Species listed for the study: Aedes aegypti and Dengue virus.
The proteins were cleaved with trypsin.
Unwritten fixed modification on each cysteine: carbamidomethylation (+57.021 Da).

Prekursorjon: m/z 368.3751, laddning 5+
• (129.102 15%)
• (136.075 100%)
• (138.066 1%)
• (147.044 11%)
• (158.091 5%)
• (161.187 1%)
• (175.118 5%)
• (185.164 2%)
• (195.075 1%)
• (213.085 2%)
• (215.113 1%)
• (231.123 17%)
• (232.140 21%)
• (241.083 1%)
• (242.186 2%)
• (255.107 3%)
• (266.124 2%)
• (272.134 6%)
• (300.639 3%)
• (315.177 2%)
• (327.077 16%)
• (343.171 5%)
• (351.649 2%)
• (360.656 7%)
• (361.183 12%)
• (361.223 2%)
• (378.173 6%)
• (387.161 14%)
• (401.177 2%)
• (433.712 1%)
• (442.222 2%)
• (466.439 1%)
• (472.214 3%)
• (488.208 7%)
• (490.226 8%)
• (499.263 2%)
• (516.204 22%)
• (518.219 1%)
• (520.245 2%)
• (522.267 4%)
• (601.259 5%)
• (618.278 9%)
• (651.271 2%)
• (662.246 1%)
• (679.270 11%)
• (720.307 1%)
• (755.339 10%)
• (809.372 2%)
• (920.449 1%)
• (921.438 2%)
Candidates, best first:
#1 YDRDEYLKHQEEGR (0.99)
Formula: C78H116N24O28
Calculated mass: 1836.8391 Da
Cleavages seen: 8 of 13
Protein: Large ribosomal subunit protein uL16 (AaeL_AAEL002534, Q17HY4)
Location: 176-189
Organism: Aedes aegypti
Order taken from the database: Y1-E5, Y6-L7
Labelled peaks:
136.075	Y immonium
158.091	y1-17
175.118	y1
215.113	y2-17
232.140	y2
242.186	LK internal
266.124	HQ internal
272.134	DR internal
300.639	y5-18^2
343.171	y3-18
361.183	y3
378.173	y6^2
387.161	DRD internal
401.177	RDE internal
433.712	y7-17^2
442.222	y7^2
472.214	y4-18
490.226	y4
516.204	DRDE internal
601.259	y5-17
618.278	y5
651.271	a5
662.246	b5-17
679.270	b5
755.339	y6